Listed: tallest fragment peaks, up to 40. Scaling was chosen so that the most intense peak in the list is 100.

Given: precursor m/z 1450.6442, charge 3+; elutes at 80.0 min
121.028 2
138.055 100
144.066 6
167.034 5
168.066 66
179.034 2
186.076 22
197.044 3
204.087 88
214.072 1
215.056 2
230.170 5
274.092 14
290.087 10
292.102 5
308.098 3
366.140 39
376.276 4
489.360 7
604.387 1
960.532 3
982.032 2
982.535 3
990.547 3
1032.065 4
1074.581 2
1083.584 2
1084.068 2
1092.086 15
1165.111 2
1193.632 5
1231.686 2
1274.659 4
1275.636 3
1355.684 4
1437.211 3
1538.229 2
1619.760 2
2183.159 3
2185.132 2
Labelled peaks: 138.055 (HexNAc fragment), 204.087 (HexNAc), 168.066 (HexNAc-2H2O), 366.140 (HexHexNAc), 186.076 (HexNAc-H2O), 1092.086 (Y1++), 274.092 (NeuAc-H2O), 489.360 (y2), 144.066 (HexNAc fragment), 1193.632 (Y2++), 230.170 (whole tag), 292.102 (NeuAc), 376.276 (y1), 1274.659 (Y3++), 1355.684 (Y4++), 2183.159 (Y1), 960.532 (y6), 990.547 (Y0++), 1231.686 (y9), 1165.111 (Y1+Fuc++), 604.387 (y3)
Candidate: (+229.16)-YENLSAINNQDIK(+229.16) plus an N-glycan near 2368 Da; its composition is open, taking the precursor as the M+2 isotope peak (0.90)
Neutral mass: 4348.911 Da

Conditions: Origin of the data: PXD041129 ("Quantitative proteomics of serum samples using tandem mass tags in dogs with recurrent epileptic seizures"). Source organism: Canis lupus. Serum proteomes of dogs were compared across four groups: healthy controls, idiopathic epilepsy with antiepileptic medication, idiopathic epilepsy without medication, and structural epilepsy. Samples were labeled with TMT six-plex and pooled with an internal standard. Experimental condition: material: serum. Peptides were produced with trypsin as the protease. These spectra were measured on Q Exactive.